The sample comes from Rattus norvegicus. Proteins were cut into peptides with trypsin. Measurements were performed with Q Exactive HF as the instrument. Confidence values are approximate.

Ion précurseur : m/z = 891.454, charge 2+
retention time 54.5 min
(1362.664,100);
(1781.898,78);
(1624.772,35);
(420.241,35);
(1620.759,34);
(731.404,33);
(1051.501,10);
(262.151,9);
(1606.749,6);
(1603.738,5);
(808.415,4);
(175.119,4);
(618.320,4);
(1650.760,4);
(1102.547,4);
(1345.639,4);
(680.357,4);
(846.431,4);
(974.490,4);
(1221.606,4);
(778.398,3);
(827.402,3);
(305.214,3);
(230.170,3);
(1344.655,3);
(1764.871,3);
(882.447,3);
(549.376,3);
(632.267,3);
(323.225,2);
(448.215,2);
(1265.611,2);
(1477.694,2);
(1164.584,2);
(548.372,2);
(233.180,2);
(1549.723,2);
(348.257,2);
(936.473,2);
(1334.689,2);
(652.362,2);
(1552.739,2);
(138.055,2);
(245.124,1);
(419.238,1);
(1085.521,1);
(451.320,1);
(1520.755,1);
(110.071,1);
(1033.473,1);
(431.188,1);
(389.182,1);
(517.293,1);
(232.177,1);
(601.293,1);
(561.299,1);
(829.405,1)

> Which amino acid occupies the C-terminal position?
Arginine, symbol R.

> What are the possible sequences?
[TMTpro]-DPYQQDLGIGESR - 0.99

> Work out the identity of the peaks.
175.119  y1+
245.124  y2-NH3+
262.151  y2+
305.214  whole tag
389.182  int PYQ
420.241  b1+
431.188  y4-NH3+
448.215  y4+
517.293  b2+
561.299  y5+
601.293  y6-NH3+
618.320  y6+
632.267  int PYQQD
652.362  a3+
680.357  b3+
731.404  y7+
808.415  b4+
829.405  y8-NH3+
846.431  y8+
882.447  precursor-H2O++
936.473  b5+
974.490  y9+
1051.501  b6+
1085.521  y10-NH3+
1102.547  y10+
1164.584  b7+
1221.606  b8+
1265.611  y11+
1334.689  b9+
1344.655  y12-H2O+
1345.639  y12-NH3+
1362.664  y12+
1520.755  b11+
1781.898  precursor+